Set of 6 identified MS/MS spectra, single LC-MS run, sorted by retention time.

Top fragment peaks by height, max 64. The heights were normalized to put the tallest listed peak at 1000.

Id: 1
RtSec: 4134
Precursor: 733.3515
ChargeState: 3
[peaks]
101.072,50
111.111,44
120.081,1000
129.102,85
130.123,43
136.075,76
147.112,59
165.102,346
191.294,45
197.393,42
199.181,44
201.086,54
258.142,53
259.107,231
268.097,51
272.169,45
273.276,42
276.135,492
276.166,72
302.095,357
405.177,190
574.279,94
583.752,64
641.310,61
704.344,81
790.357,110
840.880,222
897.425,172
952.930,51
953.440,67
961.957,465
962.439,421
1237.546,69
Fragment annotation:
147.112	y1
574.279	y6
790.357	y8
1237.546	y12
704.344	y14++
840.880	y17++
897.425	y18++
961.957	y19++
276.135	b2
405.177	b3
129.102	y1-H2O
952.930	y19-H2O++
953.440	y19-NH3++
259.107	b2-NH3
302.095	internal GDE
101.072	imm Q
120.081	imm F
Shortlist:
1) FQELTGN(+0.98)GIFKGDESPGSADK, probable

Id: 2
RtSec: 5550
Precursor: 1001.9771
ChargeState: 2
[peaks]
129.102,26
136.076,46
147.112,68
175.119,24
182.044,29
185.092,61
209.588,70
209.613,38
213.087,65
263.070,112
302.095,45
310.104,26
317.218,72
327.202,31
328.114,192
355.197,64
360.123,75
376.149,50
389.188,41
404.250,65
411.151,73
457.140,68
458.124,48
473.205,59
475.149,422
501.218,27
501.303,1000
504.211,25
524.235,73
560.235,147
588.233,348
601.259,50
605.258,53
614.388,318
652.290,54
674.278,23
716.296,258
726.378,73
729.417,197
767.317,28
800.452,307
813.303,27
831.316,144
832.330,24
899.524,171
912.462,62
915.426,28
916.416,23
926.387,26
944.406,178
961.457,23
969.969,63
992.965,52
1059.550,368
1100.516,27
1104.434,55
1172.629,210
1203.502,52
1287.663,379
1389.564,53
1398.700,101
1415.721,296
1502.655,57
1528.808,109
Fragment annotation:
147.112	y1
317.218	y3
404.250	y4
501.303	y5
614.388	y6
729.417	y7
800.452	y8
899.524	y9
1059.550	y10
1172.629	y11
1287.663	y12
1415.721	y13
1528.808	y14
213.087	b2
328.114	b3
475.149	b4
588.233	b5
716.296	b6
831.316	b7
944.406	b8
1104.434	b9
1203.502	b10
1389.564	b12
1502.655	b13
129.102	y1-H2O
1398.700	y13-NH3
310.104	b3-H2O
411.151	b4-CH4SO
457.140	b4-H2O
524.235	b5-CH4SO
652.290	b6-CH4SO
767.317	b7-CH4SO
813.303	b7-H2O
926.387	b8-H2O
185.092	a2
560.235	a5
992.965	p-H2O++
263.070	internal DM(+15.99)
355.197	internal LPSG
360.123	internal PDM(+15.99)
389.188	internal M(+15.99)LQ
473.205	internal PDM(+15.99)L
504.211	internal DM(+15.99)LQ
Shortlist:
1) DPDM(+15.99)LQDLC(+57.02)VADLPSGIK, secure

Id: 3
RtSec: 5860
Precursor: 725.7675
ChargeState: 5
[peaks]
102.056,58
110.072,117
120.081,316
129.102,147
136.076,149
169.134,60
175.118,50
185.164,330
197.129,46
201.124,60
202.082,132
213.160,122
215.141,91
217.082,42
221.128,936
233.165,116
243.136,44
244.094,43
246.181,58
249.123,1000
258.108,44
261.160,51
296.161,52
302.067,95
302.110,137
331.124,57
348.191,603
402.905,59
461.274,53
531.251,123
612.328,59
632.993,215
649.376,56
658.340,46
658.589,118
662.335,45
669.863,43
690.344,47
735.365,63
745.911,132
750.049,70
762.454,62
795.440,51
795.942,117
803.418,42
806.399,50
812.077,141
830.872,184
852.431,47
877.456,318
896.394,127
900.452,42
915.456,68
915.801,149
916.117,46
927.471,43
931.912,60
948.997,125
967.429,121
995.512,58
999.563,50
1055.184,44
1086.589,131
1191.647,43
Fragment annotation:
246.181	y2
999.563	y9
1086.589	y10
612.328	y11++
745.911	y14++
795.440	y15++
750.049	y20+++
812.077	y21+++
877.456	y23+++
915.456	y24+++
249.123	b2
348.191	b3
461.274	b4
129.102	y1-H2O
221.128	a2
169.134	internal PV-CO
185.164	internal VI-CO
197.129	internal PV
201.124	internal IS
202.082	internal SN
213.160	internal VI
217.082	internal SE
244.094	internal EN
331.124	internal NSE
102.056	imm E
110.072	imm H
120.081	imm F
795.942	y15++ iso1
Shortlist:
1) TFVISNSENPVWMQHFDVPVAHSAAEVHFVVK via the M+3 peak, probable

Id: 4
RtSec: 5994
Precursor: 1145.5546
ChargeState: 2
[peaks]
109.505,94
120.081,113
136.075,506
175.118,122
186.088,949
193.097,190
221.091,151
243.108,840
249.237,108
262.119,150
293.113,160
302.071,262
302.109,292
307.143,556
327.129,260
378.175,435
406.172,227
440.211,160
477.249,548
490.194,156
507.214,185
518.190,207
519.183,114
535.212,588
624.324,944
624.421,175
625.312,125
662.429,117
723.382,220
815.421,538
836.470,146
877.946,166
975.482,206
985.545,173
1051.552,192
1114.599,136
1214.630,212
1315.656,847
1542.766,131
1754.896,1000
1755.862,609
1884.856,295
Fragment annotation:
307.143	y2
477.249	y4
624.324	y5
723.382	y6
836.470	y7
1051.552	y9
1214.630	y10
1315.656	y11
1754.896	y15
877.946	y15++
186.088	b2
243.108	b3
406.172	b4
535.212	b5
518.190	b5-NH3
378.175	a4
193.097	internal GY-CO
221.091	internal GY
293.113	internal YE
327.129	internal PDN
440.211	internal PDNI
120.081	imm F
136.075	imm Y
Shortlist:
1) NAGYEPDNITYSQLVFGLC(+57.02)K via the M+1 peak, secure

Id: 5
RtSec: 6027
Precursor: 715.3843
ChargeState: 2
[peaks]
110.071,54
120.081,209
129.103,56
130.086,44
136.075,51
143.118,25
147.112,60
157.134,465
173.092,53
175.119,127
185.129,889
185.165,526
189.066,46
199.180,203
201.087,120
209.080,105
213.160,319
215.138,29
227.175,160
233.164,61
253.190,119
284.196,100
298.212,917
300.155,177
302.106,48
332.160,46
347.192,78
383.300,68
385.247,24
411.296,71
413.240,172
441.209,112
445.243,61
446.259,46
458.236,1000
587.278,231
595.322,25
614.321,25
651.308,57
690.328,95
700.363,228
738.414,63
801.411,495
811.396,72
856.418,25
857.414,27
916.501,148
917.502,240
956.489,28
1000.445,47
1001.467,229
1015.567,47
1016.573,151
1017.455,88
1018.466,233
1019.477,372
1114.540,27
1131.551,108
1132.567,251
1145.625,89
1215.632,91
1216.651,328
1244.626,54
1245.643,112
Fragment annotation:
175.119	y1
458.236	y4
587.278	y5
700.363	y6
801.411	y7
1019.477	y8
1132.567	y9
1245.643	y10
185.129	b2
298.212	b3
411.296	b4
441.209	y4-NH3
1001.467	y8-H2O
614.321	y10-H2O++
157.134	a2
383.300	a4
199.180	internal IL-CO
215.138	internal TL
227.175	internal IL
332.160	internal LW(+31.99)
445.243	internal LLW(+31.99)
Shortlist:
1) AILLW(+31.99)TLEPGER, probable

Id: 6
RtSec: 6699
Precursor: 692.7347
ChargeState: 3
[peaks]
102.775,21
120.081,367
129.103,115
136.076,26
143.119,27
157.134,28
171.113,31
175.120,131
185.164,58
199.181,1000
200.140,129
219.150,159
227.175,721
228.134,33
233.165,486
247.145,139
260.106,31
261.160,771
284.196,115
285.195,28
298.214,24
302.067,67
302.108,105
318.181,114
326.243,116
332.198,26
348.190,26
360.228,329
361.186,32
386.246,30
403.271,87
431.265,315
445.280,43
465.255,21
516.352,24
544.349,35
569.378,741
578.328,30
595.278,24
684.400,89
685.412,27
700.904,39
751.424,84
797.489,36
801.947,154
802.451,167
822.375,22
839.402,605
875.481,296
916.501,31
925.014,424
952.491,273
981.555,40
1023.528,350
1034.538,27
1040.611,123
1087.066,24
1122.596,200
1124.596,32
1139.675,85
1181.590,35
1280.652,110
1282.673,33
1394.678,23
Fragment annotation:
175.120	y1
569.378	y5
285.195	y5++
684.400	y6
797.489	y7
1040.611	y9
1139.675	y10
700.904	y12++
751.424	y13++
801.947	y14++
875.481	y15++
925.014	y16++
981.555	y17++
227.175	b2
326.243	b3
802.451	b14++
916.501	y16-NH3++
199.181	a2
219.150	internal VF-CO
247.145	internal VF
298.214	internal ALI
348.190	internal VFT
360.228	internal IVF
361.186	internal NFV
120.081	imm F
Shortlist:
1) IIVFTTNFVDKLDPALIR via the M+1 peak, secure

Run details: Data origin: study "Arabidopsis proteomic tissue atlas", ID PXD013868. Source species: Arabidopsis thaliana. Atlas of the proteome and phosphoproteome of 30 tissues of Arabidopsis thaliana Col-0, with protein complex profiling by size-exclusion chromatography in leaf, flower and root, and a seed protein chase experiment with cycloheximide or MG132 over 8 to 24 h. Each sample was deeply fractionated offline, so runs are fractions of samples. Proteolysis: trypsin. Which instrument and fragmentation? Q Exactive HF and HCD.